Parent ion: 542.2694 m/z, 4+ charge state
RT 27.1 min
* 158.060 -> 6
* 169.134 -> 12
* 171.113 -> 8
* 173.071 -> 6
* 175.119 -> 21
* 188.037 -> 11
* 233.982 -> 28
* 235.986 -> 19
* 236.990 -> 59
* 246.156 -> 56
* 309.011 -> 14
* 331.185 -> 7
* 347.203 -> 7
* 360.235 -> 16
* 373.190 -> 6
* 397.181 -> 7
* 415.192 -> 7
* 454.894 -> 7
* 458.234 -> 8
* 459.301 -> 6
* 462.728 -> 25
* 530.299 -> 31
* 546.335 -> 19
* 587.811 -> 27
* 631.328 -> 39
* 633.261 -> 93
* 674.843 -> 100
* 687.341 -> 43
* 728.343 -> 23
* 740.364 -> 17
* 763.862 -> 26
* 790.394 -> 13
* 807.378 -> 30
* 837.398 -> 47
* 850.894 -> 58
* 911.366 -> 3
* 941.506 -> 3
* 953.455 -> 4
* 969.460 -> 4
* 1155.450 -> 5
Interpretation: LRSQDSMSSDTARTSPVTAR
Confidence in the match: high, 90%
Modified residues: none
Formula: C85H148N30O34S
Precursor error: -0.5 ppm
Cleavages seen: 8 of 19
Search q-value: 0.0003
From protein: DNA replication licensing factor MCM3 (Mcm3, P25206)
Protein positions: 597-616
Protein's organism: Mus musculus
Explained peaks: 175.119 [y1]; 246.156 [y2]; 347.203 [y3]; 530.299 [y10 2+]; 587.811 [y11 2+]; 631.328 [y12 2+]; 674.843 [y13 2+]; 687.341 [b6]; 740.364 [y14 2+]

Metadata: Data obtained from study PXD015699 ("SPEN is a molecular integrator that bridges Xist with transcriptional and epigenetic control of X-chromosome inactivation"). Derived from Mus musculus. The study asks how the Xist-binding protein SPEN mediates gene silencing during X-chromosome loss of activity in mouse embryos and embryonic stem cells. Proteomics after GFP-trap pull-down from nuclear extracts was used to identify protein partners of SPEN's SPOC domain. Sample conditions: material: nuclear extract; extract: GFP-trap immunoprecipitate. Digestion was done with trypsin. Instrument and fragmentation method: Q Exactive HF-X, HCD.